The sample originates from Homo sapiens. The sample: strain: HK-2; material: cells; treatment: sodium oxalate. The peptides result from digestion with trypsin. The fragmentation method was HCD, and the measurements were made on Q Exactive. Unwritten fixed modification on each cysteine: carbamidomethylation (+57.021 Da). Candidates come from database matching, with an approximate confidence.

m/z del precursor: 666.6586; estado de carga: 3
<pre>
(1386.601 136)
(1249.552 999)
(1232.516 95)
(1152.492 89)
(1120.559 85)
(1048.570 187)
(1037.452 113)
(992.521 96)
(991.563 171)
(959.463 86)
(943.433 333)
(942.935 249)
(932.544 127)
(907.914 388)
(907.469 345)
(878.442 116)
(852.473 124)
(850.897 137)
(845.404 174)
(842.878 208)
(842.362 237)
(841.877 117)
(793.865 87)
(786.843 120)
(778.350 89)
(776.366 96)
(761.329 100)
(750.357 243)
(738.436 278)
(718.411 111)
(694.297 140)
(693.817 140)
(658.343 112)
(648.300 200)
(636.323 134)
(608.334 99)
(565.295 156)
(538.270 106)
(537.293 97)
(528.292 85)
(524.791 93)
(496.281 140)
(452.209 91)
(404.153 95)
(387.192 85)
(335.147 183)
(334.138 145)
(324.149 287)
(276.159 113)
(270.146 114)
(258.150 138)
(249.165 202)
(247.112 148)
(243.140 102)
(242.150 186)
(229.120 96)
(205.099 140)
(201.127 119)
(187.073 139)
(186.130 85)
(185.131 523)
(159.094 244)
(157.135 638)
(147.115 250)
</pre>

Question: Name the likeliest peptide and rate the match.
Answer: LALQWHPDNFQNEEEK - almost certain, 99%

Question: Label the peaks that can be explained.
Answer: 147.115 = y1, 157.135 = a2, 159.094 = W immonium, 185.131 = b2, 258.150 = y2-H2O, 276.159 = y2, 387.192 = y3-H2O, 452.209 = int(QWH), 538.270 = b9(2+), 565.295 = int(LQWH), 648.300 = y5, 693.817 = y11(2+), 786.843 = y12(2+), 841.877 = y13-H2O(2+), 842.362 = y13-NH3(2+), 942.935 = y15(2+), 943.433 = y15(2+)+i, 1037.452 = y8, 1152.492 = y9, 1232.516 = y10-NH3, 1249.552 = y10, 1386.601 = y11